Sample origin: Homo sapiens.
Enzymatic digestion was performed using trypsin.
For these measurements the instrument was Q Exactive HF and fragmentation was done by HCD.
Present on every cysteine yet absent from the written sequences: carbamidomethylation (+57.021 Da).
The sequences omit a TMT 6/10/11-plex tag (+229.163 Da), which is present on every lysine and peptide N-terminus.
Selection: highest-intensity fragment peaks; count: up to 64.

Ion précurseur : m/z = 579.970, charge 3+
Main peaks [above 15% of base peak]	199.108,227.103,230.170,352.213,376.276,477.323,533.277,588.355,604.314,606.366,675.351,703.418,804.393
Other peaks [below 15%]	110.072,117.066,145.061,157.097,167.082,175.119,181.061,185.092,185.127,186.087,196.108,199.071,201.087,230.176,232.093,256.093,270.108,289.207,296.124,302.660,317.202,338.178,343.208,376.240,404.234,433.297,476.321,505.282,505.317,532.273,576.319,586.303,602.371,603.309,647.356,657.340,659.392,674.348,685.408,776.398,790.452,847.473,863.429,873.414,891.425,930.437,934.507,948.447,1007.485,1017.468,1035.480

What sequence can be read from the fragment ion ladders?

The precursor ion at m/z 579.970 carries charge 3+, so its neutral mass is 1736.888 Da.

y series (read from the C-terminus; start 19.018, water plus a proton):
y1 376.276: +357.258 = K(+229.16)
y2 477.323: +101.047 = T
y3 606.366: +129.043 = E
y4 703.418: +97.052 = P
y5 790.452: +87.034 = S
y6 847.473: +57.021 = G
y7 934.507: +87.034 = S
Taking the last y ion from MH+ leaves 803.39 = a gap, not read here

b ions read from the N-terminal end; the starting point is a proton (1.007):
b1 317.202: +316.195 = S with the terminal +229.16
b2 404.234: +87.032 = S
b3 533.277: +129.043 = E
b4 604.314: +71.037 = A
b5 675.351: +71.037 = A
b6 804.393: +129.042 = E
b7 891.425: +87.032 = S
b8 948.447: +57.022 = G
b9 1035.480: +87.033 = S

The peptide that matches is SSEAAESGSPETK, with a calculated mass of 1736.883 Da.

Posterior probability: 99%
Peak identities: b4 at 604.31, y2 at 477.32, b5 at 675.35, y4 at 703.42, b3 at 533.28, y3 at 606.37, intact tag at 230.17, y1 at 376.28, b6 at 804.39, int PE-CO at 199.11, y4^2 at 352.21, y3-H2O at 588.36, int PE at 227.10, a5 at 647.36, a4 at 576.32, y4-H2O^2 at 343.21, int SG at 145.06, a6 at 776.40, a3 at 505.28, b8 at 948.45, b7 at 891.43, a9 at 1007.49, int EA at 201.09, b1 at 317.20, b2 at 404.23, b8-H2O at 930.44, b4-H2O at 586.30, b5-H2O at 657.34, y5 at 790.45, y4-H2O at 685.41, int SP at 185.09, b7-H2O at 873.41, int SGS at 232.09, int SP-CO at 157.10, int SG-CO at 117.07, a1 at 289.21, b9-H2O at 1017.47, int SP-H2O at 167.08, y10^2 at 603.31, b9 at 1035.48, y6 at 847.47, a7 at 863.43, a2 at 376.24, y7 at 934.51, y8^2 at 532.27